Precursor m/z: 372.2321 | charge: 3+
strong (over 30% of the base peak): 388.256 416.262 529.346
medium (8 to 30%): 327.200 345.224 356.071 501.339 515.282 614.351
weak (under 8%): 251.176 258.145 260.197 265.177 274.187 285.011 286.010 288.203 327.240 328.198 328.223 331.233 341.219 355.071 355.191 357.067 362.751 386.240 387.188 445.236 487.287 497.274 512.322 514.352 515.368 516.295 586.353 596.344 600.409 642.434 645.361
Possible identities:
* KSGLEVLGAIK (0.99)
PTMs: none
Mass error: -1.2 ppm
Matched intensity: 37%
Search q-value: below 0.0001
From protein: Response regulator (MXAN_6012, Q1CZM6)
Taxon: Myxococcus xanthus
Peak assignments:
- 251.176: y5 2+
- 258.145: b5 2+
- 260.197: y2
- 331.233: y3
- 341.219: VLGA internal
- 386.240: b4
- 387.188: SGLE internal
- 388.256: y4
- 487.287: a5
- 497.274: b5-H2O
- 501.339: y5
- 515.282: b5
- 586.353: a6
- 596.344: b6-H2O
- 600.409: y6
- 614.351: b6

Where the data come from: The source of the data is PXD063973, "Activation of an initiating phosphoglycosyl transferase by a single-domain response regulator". Sampled organism(s): Myxococcus xanthus DK 1622. Protease used: trypsin. Tandem mass spectra were obtained on Orbitrap Exploris 480 by means of HCD fragmentation.